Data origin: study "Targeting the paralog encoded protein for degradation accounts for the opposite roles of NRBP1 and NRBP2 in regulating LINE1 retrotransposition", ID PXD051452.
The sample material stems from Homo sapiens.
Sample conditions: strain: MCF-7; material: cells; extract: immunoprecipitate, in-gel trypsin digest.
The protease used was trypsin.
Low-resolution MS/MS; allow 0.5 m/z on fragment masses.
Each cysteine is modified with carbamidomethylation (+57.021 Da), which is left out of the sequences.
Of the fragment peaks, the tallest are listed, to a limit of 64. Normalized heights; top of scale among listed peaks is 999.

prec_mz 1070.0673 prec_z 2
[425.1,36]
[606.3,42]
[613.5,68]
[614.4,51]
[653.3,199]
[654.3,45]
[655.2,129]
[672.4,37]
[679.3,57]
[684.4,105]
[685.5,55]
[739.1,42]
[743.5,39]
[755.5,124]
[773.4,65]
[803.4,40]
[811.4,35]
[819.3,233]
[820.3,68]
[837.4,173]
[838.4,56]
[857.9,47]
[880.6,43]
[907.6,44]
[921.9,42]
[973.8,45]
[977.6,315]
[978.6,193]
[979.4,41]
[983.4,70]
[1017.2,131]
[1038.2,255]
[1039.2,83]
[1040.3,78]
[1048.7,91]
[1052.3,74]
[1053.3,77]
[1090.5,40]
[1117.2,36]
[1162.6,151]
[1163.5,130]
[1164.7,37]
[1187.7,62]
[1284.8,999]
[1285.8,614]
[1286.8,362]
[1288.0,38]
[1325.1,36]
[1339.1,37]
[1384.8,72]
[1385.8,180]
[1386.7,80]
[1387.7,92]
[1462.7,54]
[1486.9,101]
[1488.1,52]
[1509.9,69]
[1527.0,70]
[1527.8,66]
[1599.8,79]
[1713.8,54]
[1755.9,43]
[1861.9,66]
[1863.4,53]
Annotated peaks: y5 (613.5); y6 (684.4); y8 (880.6); y9 (977.6); y11 (1187.7); y12 (1284.8); y13 (1385.8); y14 (1486.9); y15 (1599.8); y17 (1861.9); b3 (425.1); b5 (653.3); b10 (1162.6); b7-H2O (837.4); b14-NH3 (1509.9); b5 13C (654.3); y6 13C (685.5); y9 13C (978.6); b10 13C (1163.5); y12 13C (1285.8); y13 13C (1386.7)
Assignment: [+26.0157]-NHM[+15.9949]DITTPPLPPVAPEVLR (good)
Calculated mass: 2138.1194 Da; Precursor mass error: +0.3 ppm; Share of listed intensity explained: 54%; Cleavages seen: 11 of 18; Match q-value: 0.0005; Source protein: Constitutive coactivator of PPAR-gamma-like protein 1 (FAM120A, Q9NZB2); Location: 539-557; Stretches of unproven order: N1-H2, P9-L10, P12-V13, P15-R19